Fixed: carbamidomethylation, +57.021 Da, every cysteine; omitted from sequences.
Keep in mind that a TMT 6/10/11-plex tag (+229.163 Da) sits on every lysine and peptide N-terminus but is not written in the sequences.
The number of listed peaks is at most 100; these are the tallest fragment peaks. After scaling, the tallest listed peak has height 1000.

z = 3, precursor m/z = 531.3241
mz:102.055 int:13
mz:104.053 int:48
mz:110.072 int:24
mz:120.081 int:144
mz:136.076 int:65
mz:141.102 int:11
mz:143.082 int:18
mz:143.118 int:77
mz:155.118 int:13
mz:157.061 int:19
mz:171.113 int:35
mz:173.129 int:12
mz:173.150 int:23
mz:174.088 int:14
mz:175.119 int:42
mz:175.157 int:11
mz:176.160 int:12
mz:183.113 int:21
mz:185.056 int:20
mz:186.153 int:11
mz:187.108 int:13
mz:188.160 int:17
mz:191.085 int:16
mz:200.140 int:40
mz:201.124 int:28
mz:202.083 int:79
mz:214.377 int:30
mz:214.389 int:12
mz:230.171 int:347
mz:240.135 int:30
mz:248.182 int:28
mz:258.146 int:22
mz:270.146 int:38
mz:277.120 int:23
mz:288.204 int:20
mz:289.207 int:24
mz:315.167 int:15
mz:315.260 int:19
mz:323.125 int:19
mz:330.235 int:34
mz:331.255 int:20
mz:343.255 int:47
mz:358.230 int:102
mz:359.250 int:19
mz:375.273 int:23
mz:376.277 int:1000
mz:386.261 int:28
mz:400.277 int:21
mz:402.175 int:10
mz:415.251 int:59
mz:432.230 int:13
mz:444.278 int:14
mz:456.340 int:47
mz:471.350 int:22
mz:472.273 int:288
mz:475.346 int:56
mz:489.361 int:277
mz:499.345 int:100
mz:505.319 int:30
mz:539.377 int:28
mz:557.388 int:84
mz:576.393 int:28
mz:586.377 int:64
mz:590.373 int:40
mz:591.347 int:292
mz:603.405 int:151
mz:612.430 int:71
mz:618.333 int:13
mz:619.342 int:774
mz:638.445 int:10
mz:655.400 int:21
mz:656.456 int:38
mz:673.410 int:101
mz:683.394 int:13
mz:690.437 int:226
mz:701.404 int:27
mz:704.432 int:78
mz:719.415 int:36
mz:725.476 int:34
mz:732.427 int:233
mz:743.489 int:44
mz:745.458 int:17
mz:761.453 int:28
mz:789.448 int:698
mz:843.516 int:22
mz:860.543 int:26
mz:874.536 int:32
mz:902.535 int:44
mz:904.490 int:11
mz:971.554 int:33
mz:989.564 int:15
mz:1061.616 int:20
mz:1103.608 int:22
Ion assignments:
| m/z | ion |
|---|---|
| 376.277 | y1 |
| 489.361 | y2 |
| 603.405 | y3 |
| 690.437 | y4 |
| 860.543 | y6 |
| 358.230 | b1 |
| 415.251 | b2 |
| 472.273 | b3 |
| 619.342 | b4 |
| 732.427 | b5 |
| 789.448 | b6 |
| 902.535 | b7 |
| 989.564 | b8 |
| 1103.608 | b9 |
| 359.250 | y1-NH3 |
| 471.350 | y2-H2O |
| 586.377 | y3-NH3 |
| 673.410 | y4-NH3 |
| 843.516 | y6-NH3 |
| 971.554 | b8-H2O |
| 330.235 | a1 |
| 444.278 | a3 |
| 591.347 | a4 |
| 704.432 | a5 |
| 761.453 | a6 |
| 874.536 | a7 |
| 143.118 | internal LG-CO |
| 171.113 | internal LG |
| 173.129 | internal LS-CO |
| 174.088 | internal SN-CO |
| 183.113 | internal LS-H2O |
| 201.124 | internal LS |
| 202.083 | internal SN |
| 240.135 | internal GLS-H2O |
| 258.146 | internal GLS |
| 315.167 | internal LSN |
| 120.081 | imm F |
| 230.171 | tag ion |
Suggested sequence: QGGFLGLSNIK 0.99
Mods: only the fixed ones | Precursor mass error: +0.3 ppm | Backbone bonds with an ion: 10 of 10 | Protein: Mucin-1 (MUC1, P15941) | Position in protein: 1083-1093 | Protein's organism: Homo sapiens | Observed mass: 1590.950 Da | Order taken from the database: none

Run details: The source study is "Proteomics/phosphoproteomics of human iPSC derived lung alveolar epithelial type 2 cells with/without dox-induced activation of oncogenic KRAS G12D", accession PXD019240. Species of origin: Homo sapiens. Sample conditions: strain: iPSC line with NKX2-1 GFP and SFTPC tdTomato reporters; material: iPSC-derived alveolar epithelial type 2 cells; genotype: doxycycline-inducible KRAS G12D in AAVS1; extract: whole proteome; tmt mix: doxycycline vs vehicle. Peptides were generated by digestion with trypsin. Data were collected on Q Exactive HF-X. Processing: isotope clusters collapsed and converted to charge 1; other peaks left as measured.